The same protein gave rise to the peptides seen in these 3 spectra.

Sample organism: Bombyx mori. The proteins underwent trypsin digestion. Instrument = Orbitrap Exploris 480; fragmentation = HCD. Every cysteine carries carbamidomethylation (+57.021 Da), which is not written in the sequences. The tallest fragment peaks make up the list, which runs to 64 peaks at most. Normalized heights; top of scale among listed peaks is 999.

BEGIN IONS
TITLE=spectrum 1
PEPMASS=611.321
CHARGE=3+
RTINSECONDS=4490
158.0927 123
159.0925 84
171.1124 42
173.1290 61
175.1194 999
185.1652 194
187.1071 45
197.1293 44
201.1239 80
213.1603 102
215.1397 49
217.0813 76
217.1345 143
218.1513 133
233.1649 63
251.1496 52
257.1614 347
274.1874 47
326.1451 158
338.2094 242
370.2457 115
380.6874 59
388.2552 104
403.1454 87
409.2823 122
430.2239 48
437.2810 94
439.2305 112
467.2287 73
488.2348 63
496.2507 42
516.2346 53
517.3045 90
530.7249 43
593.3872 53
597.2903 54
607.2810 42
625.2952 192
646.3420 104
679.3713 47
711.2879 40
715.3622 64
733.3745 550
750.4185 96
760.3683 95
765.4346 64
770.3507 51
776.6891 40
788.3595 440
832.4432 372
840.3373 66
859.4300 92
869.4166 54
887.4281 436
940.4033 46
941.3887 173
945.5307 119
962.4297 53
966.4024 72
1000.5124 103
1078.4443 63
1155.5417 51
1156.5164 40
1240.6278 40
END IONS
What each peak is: y2 +AK 218.1513 | y4 +GI 388.2552 | y5 +E 517.3045 | y6 +E 646.3420 | y7 +S 733.3745 | y8 +V 832.4432 | y9 +I 945.5307 | b3 +TSH 326.1451 | b4 +I 439.2305 | b5 +G 496.2507 | b6 +E 625.2952 | b7 +Y 788.3595 | b8 +V 887.4281 | b9 +I 1000.5124 | y2-17 201.1239 | y4-18 370.2457 | y7-18 715.3622 | b6-18 607.2810 | b7-18 770.3507 | b8-18 869.4166 | a7 760.3683 | a8 859.4300 | int(IG) 171.1124 | int(VI-28) 185.1652 | int(VS) 187.1071 | int(VI) 213.1603 | int(SE) 217.0813 | int(HI) 251.1496 | int(SEEG) 403.1454
Proposed sequence: TSHIGEYVIVSEEGIAK, probability 0.99

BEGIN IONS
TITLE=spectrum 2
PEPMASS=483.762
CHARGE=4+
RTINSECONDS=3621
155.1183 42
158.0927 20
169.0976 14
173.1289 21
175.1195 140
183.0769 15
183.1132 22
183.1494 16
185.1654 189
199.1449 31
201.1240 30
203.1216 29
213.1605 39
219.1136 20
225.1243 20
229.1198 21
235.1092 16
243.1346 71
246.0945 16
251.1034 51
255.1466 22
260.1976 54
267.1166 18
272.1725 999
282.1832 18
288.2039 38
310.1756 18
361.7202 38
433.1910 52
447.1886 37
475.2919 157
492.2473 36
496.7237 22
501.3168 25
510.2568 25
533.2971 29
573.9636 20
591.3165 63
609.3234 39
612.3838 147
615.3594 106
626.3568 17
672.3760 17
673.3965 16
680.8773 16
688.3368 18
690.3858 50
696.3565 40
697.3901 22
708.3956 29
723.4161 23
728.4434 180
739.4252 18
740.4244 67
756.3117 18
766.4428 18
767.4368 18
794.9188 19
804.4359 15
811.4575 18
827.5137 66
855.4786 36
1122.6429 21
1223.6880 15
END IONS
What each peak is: y1 +R 175.1195 | y2 +L 288.2039 | y4 +NV 501.3168 | y5 +N 615.3594 | y6 +L 728.4434 | y7 +V 827.5137 | y10 +GTH 1122.6429 | y11 +T 1223.6880 | y12^2+ +H 680.8773 | y14^2+ +NN 794.9188 | y15^3+ +M 573.9636 | b2 +LV 213.1605 | y1-17 158.0927 | a2 185.1654
Proposed sequence: LVMNNHTGTHVLNNVLR, probability 0.99

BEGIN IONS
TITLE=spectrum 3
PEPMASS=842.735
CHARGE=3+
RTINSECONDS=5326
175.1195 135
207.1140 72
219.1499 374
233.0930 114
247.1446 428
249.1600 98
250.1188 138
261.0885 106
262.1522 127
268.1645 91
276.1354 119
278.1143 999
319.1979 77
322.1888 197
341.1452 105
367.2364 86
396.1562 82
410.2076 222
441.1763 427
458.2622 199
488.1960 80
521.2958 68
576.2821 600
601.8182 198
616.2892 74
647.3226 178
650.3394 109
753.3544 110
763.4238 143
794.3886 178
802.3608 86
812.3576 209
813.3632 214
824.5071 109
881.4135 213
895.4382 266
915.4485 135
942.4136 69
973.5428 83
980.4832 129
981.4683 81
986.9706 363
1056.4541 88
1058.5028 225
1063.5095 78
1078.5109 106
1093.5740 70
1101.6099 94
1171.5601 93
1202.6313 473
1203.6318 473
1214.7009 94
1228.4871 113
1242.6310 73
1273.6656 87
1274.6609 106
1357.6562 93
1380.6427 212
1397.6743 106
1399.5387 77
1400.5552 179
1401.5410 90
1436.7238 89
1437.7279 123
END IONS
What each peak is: y3 +TAK 319.1979 | y5 +PC 576.2821 | y6 +A 647.3226 | y7 +F 794.3886 | y8 +T 895.4382 | y9 +Y 1058.5028 | y11 +AL 1242.6310 | y12 +D 1357.6562 | y18^2+ 986.9706 | b2 +YN 278.1143 | b3 +Y 441.1763 | b2-17 261.0885 | a2 250.1188
Proposed sequence: YNYLPSSTDKDALYTFAPCTAK, probability 0.99
Probably mixed in: FVYAPDQVIESSVTK (2+, m/z 841.94): b2 247.1446 | b3 410.2076 | y5 521.2958 | y6 650.3394 | y7 763.4238 | y11 1202.6313 | y12 1273.6656 | y13 1436.7238

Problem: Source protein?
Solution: Alanine--tRNA ligase, cytoplasmic (P21894).

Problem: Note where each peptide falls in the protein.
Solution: YNYLPSSTDKDALYTFAPCTAK (487-508), LVMNNHTGTHVLNNVLR (600-616), TSHIGEYVIVSEEGIAK (732-748).

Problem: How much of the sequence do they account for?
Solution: The covered part amounts to 56 of 967 residues (6%).